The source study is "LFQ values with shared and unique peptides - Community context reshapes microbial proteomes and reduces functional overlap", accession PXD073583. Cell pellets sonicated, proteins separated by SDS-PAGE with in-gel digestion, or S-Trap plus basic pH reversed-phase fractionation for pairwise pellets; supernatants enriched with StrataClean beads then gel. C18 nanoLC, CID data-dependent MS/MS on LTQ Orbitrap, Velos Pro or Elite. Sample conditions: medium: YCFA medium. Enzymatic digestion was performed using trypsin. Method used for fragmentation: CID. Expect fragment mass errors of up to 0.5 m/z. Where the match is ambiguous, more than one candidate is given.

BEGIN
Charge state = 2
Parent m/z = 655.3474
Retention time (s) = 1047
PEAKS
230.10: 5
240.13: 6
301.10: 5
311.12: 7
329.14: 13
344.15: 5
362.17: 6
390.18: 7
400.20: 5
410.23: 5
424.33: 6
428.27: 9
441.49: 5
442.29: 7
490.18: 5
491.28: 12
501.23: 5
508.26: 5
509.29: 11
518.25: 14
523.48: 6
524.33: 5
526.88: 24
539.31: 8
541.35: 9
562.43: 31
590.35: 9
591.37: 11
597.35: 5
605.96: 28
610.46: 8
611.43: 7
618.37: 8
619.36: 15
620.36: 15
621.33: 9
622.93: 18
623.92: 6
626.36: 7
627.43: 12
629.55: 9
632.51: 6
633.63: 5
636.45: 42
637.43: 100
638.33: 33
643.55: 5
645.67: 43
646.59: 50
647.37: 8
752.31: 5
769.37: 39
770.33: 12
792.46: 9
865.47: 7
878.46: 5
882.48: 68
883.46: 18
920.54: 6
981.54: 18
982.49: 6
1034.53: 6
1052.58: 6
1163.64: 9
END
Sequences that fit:
1) VSAAVINHQNEK, probability 0.99
PTMs: none | Formula: C55H92N18O19 | Calculated mass: 1308.6786 Da | Share of listed intensity explained: 66% | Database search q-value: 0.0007 | Protein match: beta-N-acetylhexosaminidase (SAMN02745229_02463, A0A1M5ZN72) | Location: 66-77 | Taxon: Butyrivibrio fibrisolvens | Stretches of unproven order: N7-H8, N10-E11
Interpreted peaks: y3 (390.18), y4 (518.25), y6 (769.37), y7 (882.48), y8 (981.54), y8++ (491.28), y9 (1052.58), y9++ (526.88), y10++ (562.43), y11++ (605.96), b4 (329.14), b5 (428.27), b6 (541.35), b8 (792.46), b9 (920.54), b11 (1163.64), y4-NH3 (501.23), y6-NH3 (752.31), y7-NH3 (865.47), b3-H2O (240.13), b4-H2O (311.12), b5-H2O (410.23), b6-H2O (523.48), b7-H2O (637.43), a3 (230.10), a4 (301.10), a5 (400.20), a7 (627.43), parent-H2O++ (646.59), b7-H2O 13C (638.33), y6 13C (770.33), y7 13C (883.46), y8 13C (982.49)